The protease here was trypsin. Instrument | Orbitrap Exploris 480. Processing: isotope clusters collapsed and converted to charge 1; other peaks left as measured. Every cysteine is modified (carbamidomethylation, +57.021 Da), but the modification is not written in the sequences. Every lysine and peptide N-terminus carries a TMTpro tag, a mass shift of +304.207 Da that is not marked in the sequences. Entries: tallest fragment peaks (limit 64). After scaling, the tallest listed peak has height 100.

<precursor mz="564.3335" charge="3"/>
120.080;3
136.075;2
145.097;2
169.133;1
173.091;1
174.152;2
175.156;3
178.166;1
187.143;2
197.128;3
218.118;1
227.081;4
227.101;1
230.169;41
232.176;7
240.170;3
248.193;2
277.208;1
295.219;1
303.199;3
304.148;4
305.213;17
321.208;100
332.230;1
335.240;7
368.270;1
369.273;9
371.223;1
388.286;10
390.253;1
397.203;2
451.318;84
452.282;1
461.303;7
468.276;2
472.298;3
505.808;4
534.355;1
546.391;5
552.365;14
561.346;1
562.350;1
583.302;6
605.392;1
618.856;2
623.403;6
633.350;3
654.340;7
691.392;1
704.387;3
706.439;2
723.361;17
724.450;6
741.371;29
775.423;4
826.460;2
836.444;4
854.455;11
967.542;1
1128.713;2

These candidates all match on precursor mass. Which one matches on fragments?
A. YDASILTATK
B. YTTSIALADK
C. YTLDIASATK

YDASILTATK, listed as A. In terms of matched b and y ions, the counts are 10 for A, 2 for B and 4 for C.

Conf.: 99%
What each peak is:
136.075,Imm-Y
145.097,int TA-CO
173.091,int TA
303.199,y3-H2O++
305.213,intact tag
451.318,y1
468.276,b1
534.355,y2-H2O
552.365,y2
583.302,b2
605.392,y3-H2O
623.403,y3
654.340,b3
706.439,y4-H2O
723.361,b4-H2O
724.450,y4
741.371,b4
826.460,a5
836.444,b5-H2O
854.455,b5
967.542,b6